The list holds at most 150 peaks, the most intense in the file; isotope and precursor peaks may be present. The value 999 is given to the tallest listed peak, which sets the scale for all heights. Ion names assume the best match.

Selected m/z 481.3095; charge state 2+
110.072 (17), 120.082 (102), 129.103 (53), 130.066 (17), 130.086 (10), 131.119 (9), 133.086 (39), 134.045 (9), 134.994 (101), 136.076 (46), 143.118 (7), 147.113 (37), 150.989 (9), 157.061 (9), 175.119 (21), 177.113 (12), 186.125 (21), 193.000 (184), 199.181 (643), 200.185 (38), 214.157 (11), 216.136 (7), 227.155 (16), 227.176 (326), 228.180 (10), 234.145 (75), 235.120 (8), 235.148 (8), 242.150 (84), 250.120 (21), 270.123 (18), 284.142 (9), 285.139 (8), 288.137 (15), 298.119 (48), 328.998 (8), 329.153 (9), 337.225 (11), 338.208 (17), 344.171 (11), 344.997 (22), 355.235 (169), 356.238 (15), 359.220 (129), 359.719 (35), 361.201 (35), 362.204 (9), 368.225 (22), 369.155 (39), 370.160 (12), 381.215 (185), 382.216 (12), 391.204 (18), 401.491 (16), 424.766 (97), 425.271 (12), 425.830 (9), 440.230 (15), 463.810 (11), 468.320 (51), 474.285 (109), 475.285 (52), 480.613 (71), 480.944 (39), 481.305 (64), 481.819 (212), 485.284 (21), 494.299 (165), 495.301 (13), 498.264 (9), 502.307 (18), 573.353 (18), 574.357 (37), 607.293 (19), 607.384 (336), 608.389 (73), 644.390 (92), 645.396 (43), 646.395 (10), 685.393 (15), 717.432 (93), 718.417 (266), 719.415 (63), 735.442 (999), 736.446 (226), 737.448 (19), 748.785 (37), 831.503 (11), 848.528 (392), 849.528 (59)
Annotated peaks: y1 +K at 147.11, y2 +S at 234.15, y3 +F at 381.22, y4 +I at 494.30, y5 +L at 607.38, y6 +Q at 735.44, y6++ at 368.23, y7 +L at 848.53, y7++ at 424.77, b2 +IL at 227.18, b3 +Q at 355.24, b4 +L at 468.32, y1-H2O at 129.10, y1-NH3 at 130.09, y2-H2O at 216.14, y6-H2O at 717.43, y6-NH3 at 718.42, y6-H2O++ at 359.22, y7-NH3 at 831.50, b3-H2O at 337.23, b3-NH3 at 338.21, a2 at 199.18, int. LQ-CO at 214.16, int. LQ at 242.15, int. QLIF at 502.31, F immonium at 120.08, a2 isotope at 200.19, b2 isotope at 228.18, y2 isotope at 235.15, b3 isotope at 356.24, y6-H2O++ isotope at 359.72, y3 isotope at 382.22, y7++ isotope at 425.27, y4 isotope at 495.30, y5 isotope at 608.39, y6-NH3 isotope at 719.42, y6 isotope at 736.45, y6 2nd isotope at 737.45, y7 isotope at 849.53
ID: ILQLIFSK (99%)
Molecular formula: C47H80N10O11
Calculated mass: 960.6008 Da
Error: +3.8 ppm
Matched intensity: 74%
Bond coverage: 7 of 7
Species: Homo sapiens
Precursor neutral mass: 960.604 Da
Stretches of unproven order: none

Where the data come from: The biological source of the sample is Homo sapiens. The fragments were produced by HCD.